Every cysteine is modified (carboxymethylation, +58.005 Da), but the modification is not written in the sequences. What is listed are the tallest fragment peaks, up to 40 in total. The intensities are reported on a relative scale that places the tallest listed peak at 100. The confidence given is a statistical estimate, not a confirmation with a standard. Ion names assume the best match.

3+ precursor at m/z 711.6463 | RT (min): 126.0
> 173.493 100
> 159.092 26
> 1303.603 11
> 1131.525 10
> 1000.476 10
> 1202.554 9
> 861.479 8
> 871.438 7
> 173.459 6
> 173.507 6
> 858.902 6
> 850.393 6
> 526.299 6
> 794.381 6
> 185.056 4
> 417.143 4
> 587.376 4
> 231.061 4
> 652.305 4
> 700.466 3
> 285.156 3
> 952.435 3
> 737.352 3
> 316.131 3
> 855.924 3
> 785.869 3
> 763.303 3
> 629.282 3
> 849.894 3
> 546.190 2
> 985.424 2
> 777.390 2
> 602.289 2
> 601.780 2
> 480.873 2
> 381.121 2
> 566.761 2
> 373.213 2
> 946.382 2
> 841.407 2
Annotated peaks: 159.092 is W immonium, 231.061 is b2, 285.156 is int NGL, 316.131 is int WE, 417.143 is b3, 526.299 is y4, 546.190 is b4, 601.780 is y10(2+), 652.305 is y11(2+), 737.352 is y13(2+), 785.869 is y14-NH3(2+), 794.381 is y14(2+), 849.894 is y15-H2O(2+), 850.393 is y15-NH3(2+), 858.902 is y15(2+), 871.438 is y7, 1000.476 is y8, 1131.525 is y9, 1202.554 is y10, 1303.603 is y11
Peptide call: DDWENGLTAMECALHLEK
Certainty: very high, 99%
Modified residues: only the fixed ones
Elemental formula: C90H137N23O33S2
Calculated monoisotopic mass: 2131.9191 Da
Mass error: -0.9 ppm
Explained intensity: 44%
Bond coverage: 10 of 17
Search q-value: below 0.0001
Neutral mass: 2131.917 Da
Residues the ladder does not order: G6-L7, C12-L14, H15-K18

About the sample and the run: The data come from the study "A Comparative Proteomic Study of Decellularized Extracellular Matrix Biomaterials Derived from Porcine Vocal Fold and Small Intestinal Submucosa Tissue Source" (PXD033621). Sample from Sus scrofa. Sample conditions: material: vocal fold; treatment: decellularized. The digesting enzyme was trypsin. The instrument in this experiment was Orbitrap Fusion.